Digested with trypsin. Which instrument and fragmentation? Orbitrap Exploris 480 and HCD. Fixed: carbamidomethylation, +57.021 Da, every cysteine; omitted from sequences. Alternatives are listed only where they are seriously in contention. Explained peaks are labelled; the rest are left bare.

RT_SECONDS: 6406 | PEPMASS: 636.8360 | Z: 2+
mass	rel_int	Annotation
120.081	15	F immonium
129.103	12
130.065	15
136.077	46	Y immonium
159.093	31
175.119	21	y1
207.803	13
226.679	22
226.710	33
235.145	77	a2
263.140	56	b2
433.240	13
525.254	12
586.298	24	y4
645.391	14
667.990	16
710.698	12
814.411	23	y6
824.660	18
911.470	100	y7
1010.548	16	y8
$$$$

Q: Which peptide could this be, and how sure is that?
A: VYVPLDFYTR
Assignment confidence: almost certain

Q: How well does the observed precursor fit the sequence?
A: A theoretical m/z of 636.8348 puts the error at +1.9 ppm.

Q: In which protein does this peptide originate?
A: Serine/arginine-rich splicing factor 10 (SRSF10, O75494), residues 39 to 48.

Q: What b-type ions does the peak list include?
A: b2.

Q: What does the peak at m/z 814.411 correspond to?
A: For m/z 814.411, the assignment is y6: the last 6 residues (LDFYTR), charge 1+.